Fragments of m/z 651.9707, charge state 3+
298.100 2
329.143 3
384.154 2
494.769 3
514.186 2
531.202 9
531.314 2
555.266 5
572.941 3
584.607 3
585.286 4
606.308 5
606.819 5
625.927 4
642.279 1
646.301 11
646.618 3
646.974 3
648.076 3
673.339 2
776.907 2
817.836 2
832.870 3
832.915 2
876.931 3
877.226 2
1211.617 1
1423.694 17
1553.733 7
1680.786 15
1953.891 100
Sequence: SDAQEPDPEGRVPQWDK
Estimated confidence: 0.90
Molecular formula: C83H124N24O31
Cleavages seen: 4 of 16
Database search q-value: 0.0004
Fragment ions: y5 673.34; y10 1211.62; y10^2 606.31; y12 1423.69; y14 1680.79; b5 531.20; b4-H2O 384.15; b5-NH3 514.19; p-NH3^3 646.30; p 1953.89; int(AQE) 329.14

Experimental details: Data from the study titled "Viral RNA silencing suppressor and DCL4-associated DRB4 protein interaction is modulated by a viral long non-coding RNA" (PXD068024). Taxon: Nicotiana benthamiana. Sample conditions: material: leaf; treatment: TurboID-EYFP-p14 (bait); extract: streptavidin enrichment of biotinylated proteins; dose: 200 µM biotin; time: 40 h post-infiltration plus 6 h biotin; method: timsTOF Pro 2, DDA. The peptides result from digestion with trypsin.